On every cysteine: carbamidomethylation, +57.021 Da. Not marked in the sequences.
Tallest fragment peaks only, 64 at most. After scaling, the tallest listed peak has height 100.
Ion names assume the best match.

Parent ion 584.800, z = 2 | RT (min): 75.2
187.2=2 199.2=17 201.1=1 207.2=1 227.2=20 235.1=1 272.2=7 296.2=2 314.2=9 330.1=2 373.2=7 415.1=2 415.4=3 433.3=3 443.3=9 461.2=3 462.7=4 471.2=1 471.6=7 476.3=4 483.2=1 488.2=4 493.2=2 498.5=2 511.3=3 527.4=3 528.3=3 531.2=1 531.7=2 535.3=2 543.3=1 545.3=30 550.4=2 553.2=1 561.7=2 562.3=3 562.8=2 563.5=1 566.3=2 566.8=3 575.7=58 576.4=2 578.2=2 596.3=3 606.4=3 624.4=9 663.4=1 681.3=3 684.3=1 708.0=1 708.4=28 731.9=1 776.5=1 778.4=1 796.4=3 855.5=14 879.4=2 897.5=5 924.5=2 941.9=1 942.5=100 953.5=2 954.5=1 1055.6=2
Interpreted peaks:
272.2: y2 +PR
373.2: y3 +T
488.2: y4 +D
545.3: y5 +G
708.4: y6 +Y
855.5: y7 +F
942.5: y8 +S
471.6: y8^2
1055.6: y9 +L
227.2: b2 +IL
314.2: b3 +S
461.2: b4 +F
624.4: b5 +Y
681.3: b6 +G
796.4: b7 +D
897.5: b8 +T
527.4: y5-18
924.5: y8-18
462.7: y8-18^2
296.2: b3-18
443.3: b4-18
606.4: b5-18
879.4: b8-18
199.2: a2
433.3: a4
596.3: a5
575.7: parent-18^2
First choice: ILSFYGDTPR (99%)
Formula: C54H81N13O16 | Theoretical neutral mass: 1167.5924 Da | Matched intensity: 85% | Cleavages seen: 8 of 9 | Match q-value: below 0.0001 | Protein match: 4-hydroxy-3-methylbut-2-en-1-yl diphosphate synthase (ferredoxin), chloroplastic (AB1Y20_000361, A0AB34K8B9) | Organism: Prymnesium parvum | Neutral mass: 1167.585 Da

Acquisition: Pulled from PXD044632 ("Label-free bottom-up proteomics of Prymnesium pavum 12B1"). Sample species: Prymnesium parvum. The peptides result from digestion with trypsin. Mass spectrometer: Orbitrap Fusion. Fragmentation method: CID. Fragment tolerance: 0.5 m/z.